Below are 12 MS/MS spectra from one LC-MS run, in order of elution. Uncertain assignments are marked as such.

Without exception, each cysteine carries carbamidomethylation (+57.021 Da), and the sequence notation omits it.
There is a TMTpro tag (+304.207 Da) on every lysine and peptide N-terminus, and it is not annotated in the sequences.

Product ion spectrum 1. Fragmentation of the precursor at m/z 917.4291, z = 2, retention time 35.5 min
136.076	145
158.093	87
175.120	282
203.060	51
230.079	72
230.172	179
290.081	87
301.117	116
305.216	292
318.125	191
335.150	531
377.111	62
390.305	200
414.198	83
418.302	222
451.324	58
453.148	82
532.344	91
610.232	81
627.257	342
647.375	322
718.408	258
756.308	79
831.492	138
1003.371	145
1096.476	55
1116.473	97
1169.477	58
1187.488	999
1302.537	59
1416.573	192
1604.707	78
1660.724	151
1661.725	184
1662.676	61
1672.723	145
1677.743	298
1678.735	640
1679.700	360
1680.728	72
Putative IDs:
- INDALSCEYECR (high)
Mass error: +4.3 ppm | Intensity explained: 69% | Bond coverage: 9 of 11 | Protein match: Protein FAM98B (Fam98b, Q80VD1) | Measured neutral mass: 1832.844 Da
Identified fragments:
136.076	145	Imm-Y
158.093	87	y1-NH3
175.120	282	y1
203.060	51	none
230.079	72	internal ND
230.172	179	none
290.081	87	internal CE
301.117	116	internal NDA
305.216	292	cleaved tag
318.125	191	y2-NH3
335.150	531	y2
377.111	62	none
390.305	200	a1
414.198	83	internal NDAL
418.302	222	b1
451.324	58	none
453.148	82	internal CEY
532.344	91	b2
610.232	81	y4-NH3
627.257	342	y4
647.375	322	b3
718.408	258	b4
756.308	79	y5
831.492	138	b5
1003.371	145	y7
1096.476	55	none
1116.473	97	y8
1169.477	58	y9-H2O
1187.488	999	y9
1302.537	59	y10
1416.573	192	y11
1604.707	78	none
1660.724	151	none
1661.725	184	none
1662.676	61	none
1672.723	145	none
1677.743	298	none
1678.735	640	none
1679.700	360	none
1680.728	72	none

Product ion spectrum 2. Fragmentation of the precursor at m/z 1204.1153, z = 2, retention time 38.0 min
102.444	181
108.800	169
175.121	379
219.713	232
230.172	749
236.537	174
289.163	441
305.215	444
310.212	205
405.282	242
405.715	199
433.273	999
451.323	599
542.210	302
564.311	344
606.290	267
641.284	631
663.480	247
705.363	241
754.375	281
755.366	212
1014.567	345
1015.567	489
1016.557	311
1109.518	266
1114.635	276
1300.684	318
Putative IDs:
- QMAGTEGEGEVPVLVTSENR (fairly high)
Mass error: +5.8 ppm | Intensity explained: 39% | Bond coverage: 7 of 19 | Protein match: Ankyrin-2 (Ank2, Q8C8R3) | Measured neutral mass: 2406.216 Da
Identified fragments:
102.444	181	none
108.800	169	none
175.121	379	y1
219.713	232	none
230.172	749	none
236.537	174	none
289.163	441	y2
305.215	444	cleaved tag
310.212	205	none
405.282	242	a1
405.715	199	none
433.273	999	b1
451.323	599	none
542.210	302	none
564.311	344	b2
606.290	267	y5
641.284	631	none
663.480	247	none
705.363	241	y6
754.375	281	none
755.366	212	none
1014.567	345	y9
1015.567	489	none
1016.557	311	none
1109.518	266	none
1114.635	276	none
1300.684	318	none

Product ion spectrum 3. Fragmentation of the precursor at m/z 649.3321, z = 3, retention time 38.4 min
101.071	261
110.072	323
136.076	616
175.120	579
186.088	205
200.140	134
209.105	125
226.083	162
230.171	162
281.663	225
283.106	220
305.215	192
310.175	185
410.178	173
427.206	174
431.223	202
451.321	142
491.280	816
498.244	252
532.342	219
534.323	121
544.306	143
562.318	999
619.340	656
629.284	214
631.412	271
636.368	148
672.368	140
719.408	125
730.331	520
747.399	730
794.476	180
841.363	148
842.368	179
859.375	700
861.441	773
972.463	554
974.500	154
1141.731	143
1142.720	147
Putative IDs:
- GEAGQNLLETMAHDR (high)
Mass error: +5.0 ppm | Intensity explained: 71% | Bond coverage: 12 of 14 | Protein match: E3 SUMO-protein ligase RanBP2 (Ranbp2, Q9ERU9) | Measured neutral mass: 1944.974 Da
Identified fragments:
101.071	261	Imm-Q
110.072	323	Imm-H
136.076	616	none
175.120	579	y1
186.088	205	internal GQ
200.140	134	none
209.105	125	internal AH
226.083	162	none
230.171	162	none
281.663	225	none
283.106	220	none
305.215	192	cleaved tag
310.175	185	none
410.178	173	y3-NH3
427.206	174	y3
431.223	202	none
451.321	142	none
491.280	816	b2
498.244	252	y4
532.342	219	none
534.323	121	a3
544.306	143	b3-H2O
562.318	999	b3
619.340	656	b4
629.284	214	y5
631.412	271	none
636.368	148	none
672.368	140	none
719.408	125	a5
730.331	520	y6
747.399	730	b5
794.476	180	none
841.363	148	y7-H2O
842.368	179	none
859.375	700	y7
861.441	773	b6
972.463	554	y8
974.500	154	none
1141.731	143	none
1142.720	147	none

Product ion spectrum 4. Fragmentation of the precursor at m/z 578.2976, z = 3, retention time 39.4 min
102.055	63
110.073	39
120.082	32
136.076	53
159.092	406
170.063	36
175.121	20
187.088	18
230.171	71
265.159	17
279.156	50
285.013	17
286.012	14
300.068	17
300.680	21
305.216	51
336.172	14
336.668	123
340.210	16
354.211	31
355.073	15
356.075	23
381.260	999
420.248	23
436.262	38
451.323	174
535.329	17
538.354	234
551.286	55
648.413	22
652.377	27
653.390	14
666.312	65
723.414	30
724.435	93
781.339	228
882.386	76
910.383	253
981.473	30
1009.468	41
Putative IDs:
- MDDDEVWSK (high)
Mass error: +4.3 ppm | Intensity explained: 49% | Bond coverage: 7 of 8 | Protein match: Metabotropic glutamate receptor 5 (Grm5, Q3UVX5) | Measured neutral mass: 1731.871 Da
Identified fragments:
102.055	63	Imm-E
110.073	39	none
120.082	32	none
136.076	53	none
159.092	406	Imm-W
170.063	36	none
175.121	20	none
187.088	18	none
230.171	71	none
265.159	17	none
279.156	50	none
285.013	17	none
286.012	14	none
300.068	17	none
300.680	21	none
305.216	51	cleaved tag
336.172	14	none
336.668	123	none
340.210	16	none
354.211	31	y3-NH3 2+
355.073	15	none
356.075	23	none
381.260	999	none
420.248	23	none
436.262	38	none
451.323	174	y1
535.329	17	none
538.354	234	y2
551.286	55	b2
648.413	22	none
652.377	27	none
653.390	14	none
666.312	65	b3
723.414	30	none
724.435	93	y3
781.339	228	b4
882.386	76	a5
910.383	253	b5
981.473	30	none
1009.468	41	none

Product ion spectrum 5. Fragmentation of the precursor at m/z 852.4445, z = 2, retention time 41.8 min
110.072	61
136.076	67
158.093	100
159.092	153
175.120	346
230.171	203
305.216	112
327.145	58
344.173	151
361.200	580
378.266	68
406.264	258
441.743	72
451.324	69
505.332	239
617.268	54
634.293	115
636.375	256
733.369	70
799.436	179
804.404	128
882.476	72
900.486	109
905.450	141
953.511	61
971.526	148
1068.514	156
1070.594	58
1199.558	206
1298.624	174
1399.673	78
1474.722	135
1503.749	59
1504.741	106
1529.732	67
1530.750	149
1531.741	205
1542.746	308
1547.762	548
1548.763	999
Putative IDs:
- TVMYTAVGSEWR (high)
Mass error: +4.2 ppm | Intensity explained: 56% | Bond coverage: 9 of 11 | Protein match: Mitochondrial chaperone BCS1 (Bcs1l, Q9CZP5) | Measured neutral mass: 1702.874 Da
Identified fragments:
110.072	61	none
136.076	67	Imm-Y
158.093	100	y1-NH3
159.092	153	Imm-W
175.120	346	y1
230.171	203	none
305.216	112	cleaved tag
327.145	58	none
344.173	151	y2-NH3
361.200	580	y2
378.266	68	a1
406.264	258	b1
441.743	72	none
451.324	69	none
505.332	239	b2
617.268	54	y5-NH3
634.293	115	y5
636.375	256	b3
733.369	70	y6
799.436	179	b4
804.404	128	y7
882.476	72	b5-H2O
900.486	109	b5
905.450	141	y8
953.511	61	b6-H2O
971.526	148	b6
1068.514	156	y9
1070.594	58	b7
1199.558	206	y10
1298.624	174	y11
1399.673	78	none
1474.722	135	none
1503.749	59	none
1504.741	106	none
1529.732	67	none
1530.750	149	none
1531.741	205	none
1542.746	308	none
1547.762	548	none
1548.763	999	none

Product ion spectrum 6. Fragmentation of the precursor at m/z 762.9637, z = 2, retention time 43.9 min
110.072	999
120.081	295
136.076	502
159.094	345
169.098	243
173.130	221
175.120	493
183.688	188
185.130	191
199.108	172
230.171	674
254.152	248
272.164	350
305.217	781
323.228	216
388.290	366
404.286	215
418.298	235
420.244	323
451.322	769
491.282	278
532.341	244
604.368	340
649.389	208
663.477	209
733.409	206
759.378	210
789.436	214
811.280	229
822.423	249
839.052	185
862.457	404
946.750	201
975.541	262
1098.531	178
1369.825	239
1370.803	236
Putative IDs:
- DAIEELVK (high)
Mass error: +4.7 ppm | Intensity explained: 30% | Bond coverage: 7 of 7 | Protein match: Double-strand break repair protein MRE11 (Mre11, Q61216) | Measured neutral mass: 1523.913 Da
Identified fragments:
110.072	999	none
120.081	295	none
136.076	502	none
159.094	345	none
169.098	243	none
173.130	221	none
175.120	493	none
183.688	188	none
185.130	191	none
199.108	172	none
230.171	674	none
254.152	248	none
272.164	350	none
305.217	781	cleaved tag
323.228	216	none
388.290	366	none
404.286	215	none
418.298	235	none
420.244	323	b1
451.322	769	y1
491.282	278	b2
532.341	244	none
604.368	340	b3
649.389	208	none
663.477	209	y3
733.409	206	b4
759.378	210	none
789.436	214	none
811.280	229	none
822.423	249	none
839.052	185	none
862.457	404	b5
946.750	201	none
975.541	262	b6
1098.531	178	none
1369.825	239	none
1370.803	236	none

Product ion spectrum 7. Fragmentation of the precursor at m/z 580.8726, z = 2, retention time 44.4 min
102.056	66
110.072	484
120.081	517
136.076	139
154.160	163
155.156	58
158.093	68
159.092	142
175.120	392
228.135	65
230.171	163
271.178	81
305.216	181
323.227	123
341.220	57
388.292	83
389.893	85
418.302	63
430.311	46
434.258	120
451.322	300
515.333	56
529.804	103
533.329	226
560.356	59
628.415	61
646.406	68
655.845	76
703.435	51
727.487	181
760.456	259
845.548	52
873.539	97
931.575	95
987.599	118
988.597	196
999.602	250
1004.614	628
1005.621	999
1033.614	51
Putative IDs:
- EVLGGLLR (high)
Mass error: +4.9 ppm | Intensity explained: 30% | Bond coverage: 7 of 7 | Protein match: Sorting nexin-32 (Snx32, Q80ZJ7) | Measured neutral mass: 1159.731 Da
Identified fragments:
102.056	66	Imm-E
110.072	484	none
120.081	517	none
136.076	139	none
154.160	163	none
155.156	58	none
158.093	68	y1-NH3
159.092	142	none
175.120	392	y1
228.135	65	internal LGG
230.171	163	none
271.178	81	y2-NH3
305.216	181	cleaved tag
323.227	123	none
341.220	57	internal LGGL
388.292	83	none
389.893	85	none
418.302	63	none
430.311	46	none
434.258	120	b1
451.322	300	none
515.333	56	y5
529.804	103	none
533.329	226	b2
560.356	59	none
628.415	61	y6
646.406	68	b3
655.845	76	none
703.435	51	b4
727.487	181	y7
760.456	259	b5
845.548	52	a6
873.539	97	b6
931.575	95	none
987.599	118	none
988.597	196	none
999.602	250	none
1004.614	628	none
1005.621	999	none
1033.614	51	none

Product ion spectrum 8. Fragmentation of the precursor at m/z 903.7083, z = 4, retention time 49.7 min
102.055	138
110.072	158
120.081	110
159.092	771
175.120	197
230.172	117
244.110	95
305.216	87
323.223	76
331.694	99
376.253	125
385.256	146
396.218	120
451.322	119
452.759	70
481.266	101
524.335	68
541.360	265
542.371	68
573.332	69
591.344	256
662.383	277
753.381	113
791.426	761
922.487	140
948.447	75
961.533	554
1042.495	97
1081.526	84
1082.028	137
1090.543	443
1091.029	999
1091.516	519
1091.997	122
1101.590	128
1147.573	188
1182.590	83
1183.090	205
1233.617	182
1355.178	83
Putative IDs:
- ASQAELGWTALPSTGWEEISGVDEHDRPIR (fairly high)
Mass error: +1.8 ppm | Intensity explained: 56% | Bond coverage: 10 of 29 | Protein match: Ephrin type-A receptor 10 (Epha10, Q8BYG9) | Measured neutral mass: 3610.804 Da
Identified fragments:
102.055	138	Imm-E
110.072	158	Imm-H
120.081	110	none
159.092	771	Imm-W
175.120	197	y1
230.172	117	none
244.110	95	internal GW
305.216	87	cleaved tag
323.223	76	none
331.694	99	none
376.253	125	b1
385.256	146	y3
396.218	120	none
451.322	119	none
452.759	70	none
481.266	101	none
524.335	68	y4-NH3
541.360	265	y4
542.371	68	none
573.332	69	b3-H2O
591.344	256	b3
662.383	277	b4
753.381	113	y13-NH3 2+
791.426	761	b5
922.487	140	y7
948.447	75	none
961.533	554	b7
1042.495	97	none
1081.526	84	y19-H2O 2+
1082.028	137	y19-H2O 2+ isotope
1090.543	443	none
1091.029	999	none
1091.516	519	none
1091.997	122	none
1101.590	128	none
1147.573	188	none
1182.590	83	y21 2+
1183.090	205	y21 2+ isotope
1233.617	182	none
1355.178	83	none

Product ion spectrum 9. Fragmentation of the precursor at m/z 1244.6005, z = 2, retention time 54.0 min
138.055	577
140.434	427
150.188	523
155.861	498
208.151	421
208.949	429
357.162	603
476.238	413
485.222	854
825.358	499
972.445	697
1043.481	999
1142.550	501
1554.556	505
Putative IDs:
- STGCDFAVSPNLMPMQQIST (low)
Measured neutral mass: 2487.186 Da
Identified fragments:
138.055	577	none
140.434	427	none
150.188	523	none
155.861	498	none
208.151	421	none
208.949	429	none
357.162	603	internal PMQ
476.238	413	none
485.222	854	none
825.358	499	b5
972.445	697	b6
1043.481	999	b7
1142.550	501	b8
1554.556	505	none

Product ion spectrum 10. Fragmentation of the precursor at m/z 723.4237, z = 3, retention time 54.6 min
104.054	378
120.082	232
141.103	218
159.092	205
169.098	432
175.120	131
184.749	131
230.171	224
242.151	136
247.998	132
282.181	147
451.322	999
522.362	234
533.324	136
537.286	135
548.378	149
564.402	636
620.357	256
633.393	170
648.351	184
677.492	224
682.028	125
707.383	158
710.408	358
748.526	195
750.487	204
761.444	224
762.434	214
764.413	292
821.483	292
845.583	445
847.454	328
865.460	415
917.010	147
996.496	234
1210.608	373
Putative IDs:
- DLSSGTMVDIPALIK (high)
Mass error: +3.4 ppm | Intensity explained: 62% | Bond coverage: 12 of 14 | Protein match: Death-associated protein kinase 1 (Dapk1, Q80YE7) | Measured neutral mass: 2167.249 Da
Identified fragments:
104.054	378	Imm-M
120.082	232	none
141.103	218	internal PA-CO
159.092	205	none
169.098	432	internal PA
175.120	131	none
184.749	131	none
230.171	224	none
242.151	136	none
247.998	132	none
282.181	147	internal IPA
451.322	999	y1
522.362	234	none
533.324	136	b2
537.286	135	none
548.378	149	none
564.402	636	y2
620.357	256	b3
633.393	170	none
648.351	184	none
677.492	224	y3
682.028	125	none
707.383	158	b4
710.408	358	none
748.526	195	y4
750.487	204	none
761.444	224	none
762.434	214	none
764.413	292	b5
821.483	292	none
845.583	445	y5
847.454	328	b6-H2O
865.460	415	b6
917.010	147	none
996.496	234	b7
1210.608	373	b9

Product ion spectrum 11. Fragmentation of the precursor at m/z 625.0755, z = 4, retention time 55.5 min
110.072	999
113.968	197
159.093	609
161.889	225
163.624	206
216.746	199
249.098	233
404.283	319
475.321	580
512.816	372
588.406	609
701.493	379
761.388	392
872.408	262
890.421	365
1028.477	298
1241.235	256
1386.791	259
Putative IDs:
- VAILWHEMWHEGLEEASR (fairly high)
Mass error: +7.4 ppm | Intensity explained: 72% | Bond coverage: 7 of 17 | Protein match: Serine/threonine-protein kinase mTOR (Mtor, Q9JLN9) | Measured neutral mass: 2496.273 Da
Identified fragments:
110.072	999	Imm-H
113.968	197	none
159.093	609	Imm-W
161.889	225	none
163.624	206	none
216.746	199	none
249.098	233	none
404.283	319	b1
475.321	580	b2
512.816	372	b6 2+
588.406	609	b3
701.493	379	b4
761.388	392	y7
872.408	262	y8-H2O
890.421	365	y8
1028.477	298	none
1241.235	256	none
1386.791	259	none

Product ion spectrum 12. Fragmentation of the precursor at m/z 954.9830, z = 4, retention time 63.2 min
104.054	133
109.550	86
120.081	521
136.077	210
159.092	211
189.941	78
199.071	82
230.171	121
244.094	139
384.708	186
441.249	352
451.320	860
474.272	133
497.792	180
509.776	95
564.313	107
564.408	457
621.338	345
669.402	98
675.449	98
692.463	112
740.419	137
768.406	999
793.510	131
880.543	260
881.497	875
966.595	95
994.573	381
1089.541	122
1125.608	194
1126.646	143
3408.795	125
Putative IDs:
- GAMGFILMYDITNEESFNAVQDWSTQIK (fairly high)
Mass error: -0.2 ppm | Intensity explained: 77% | Bond coverage: 12 of 27 | Measured neutral mass: 3815.903 Da
Identified fragments:
104.054	133	Imm-M
109.550	86	none
120.081	521	Imm-F
136.077	210	Imm-Y
159.092	211	Imm-W
189.941	78	none
199.071	82	none
230.171	121	none
244.094	139	internal NE
384.708	186	none
441.249	352	none
451.320	860	y1
474.272	133	none
497.792	180	none
509.776	95	none
564.313	107	b3
564.408	457	y2
621.338	345	b4
669.402	98	none
675.449	98	y3-NH3
692.463	112	y3
740.419	137	y10 2+
768.406	999	b5
793.510	131	y4
880.543	260	y5
881.497	875	b6
966.595	95	none
994.573	381	b7
1089.541	122	none
1125.608	194	b8
1126.646	143	none
3408.795	125	none

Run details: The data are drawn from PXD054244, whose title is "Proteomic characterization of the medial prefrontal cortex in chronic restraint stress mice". Organism: Mus musculus. Conditions of this sample: material: medial prefrontal cortex. Proteins were cut into peptides with trypsin. Acquisition instrument: Orbitrap Fusion Lumos.